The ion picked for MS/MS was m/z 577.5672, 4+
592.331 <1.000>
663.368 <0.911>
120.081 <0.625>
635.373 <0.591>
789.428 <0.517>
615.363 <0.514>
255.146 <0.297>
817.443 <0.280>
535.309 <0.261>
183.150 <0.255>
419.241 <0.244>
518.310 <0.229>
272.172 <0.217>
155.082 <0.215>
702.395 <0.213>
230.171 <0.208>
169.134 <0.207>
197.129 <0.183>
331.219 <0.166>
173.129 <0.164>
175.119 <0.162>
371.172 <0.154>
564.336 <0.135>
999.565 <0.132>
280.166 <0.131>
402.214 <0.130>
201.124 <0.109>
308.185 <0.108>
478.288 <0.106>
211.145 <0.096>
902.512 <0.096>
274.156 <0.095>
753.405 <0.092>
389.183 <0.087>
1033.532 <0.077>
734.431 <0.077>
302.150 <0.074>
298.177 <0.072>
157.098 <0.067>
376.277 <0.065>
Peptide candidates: {"[TMT6plex]-TFGGAPGFSLGSPLSSPVFPR": "firm"}
Precursor mass error: +5.8 ppm
Explained intensity: 94%
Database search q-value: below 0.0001
Taxon: Mus musculus
Neutral mass: 2306.240 Da
Fragment ions:
592.331 <1.000> <b4+>
663.368 <0.911> <b5+>
120.081 <0.625> <F immonium>
635.373 <0.591> <a5+>
789.428 <0.517> <y7+>
615.363 <0.514> <y5+>
255.146 <0.297> <y2-NH3+>
817.443 <0.280> <b7+>
535.309 <0.261> <b3+>
183.150 <0.255> <internal PL-CO>
419.241 <0.244> <y3+>
518.310 <0.229> <y4+>
272.172 <0.217> <y2+>
155.082 <0.215> <internal PG>
702.395 <0.213> <y6+>
230.171 <0.208> <cleaved tag>
169.134 <0.207> <internal PV-CO>
197.129 <0.183> <internal PV>
331.219 <0.166> <b1+>
173.129 <0.164> <internal SL-CO>
175.119 <0.162> <y1+>
371.172 <0.154> <?>
564.336 <0.135> <a4+>
999.565 <0.132> <y9+>
280.166 <0.131> <internal SPL-H2O>
402.214 <0.130> <y3-NH3+>
201.124 <0.109> <internal SL>
308.185 <0.108> <y5++>
478.288 <0.106> <b2+>
211.145 <0.096> <internal PL>
902.512 <0.096> <y8+>
274.156 <0.095> <?>
753.405 <0.092> <?>
389.183 <0.087> <internal PGFS>
1033.532 <0.077> <b9-H2O+>
734.431 <0.077> <?>
302.150 <0.074> <internal PGF>
298.177 <0.072> <internal SPL>
157.098 <0.067> <?>
376.277 <0.065> <?>

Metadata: The sample was prepared from Mus musculus. The sample: material: skeletal muscle. Proteins were subjected to digestion with trypsin. Data acquired on Q Exactive HF.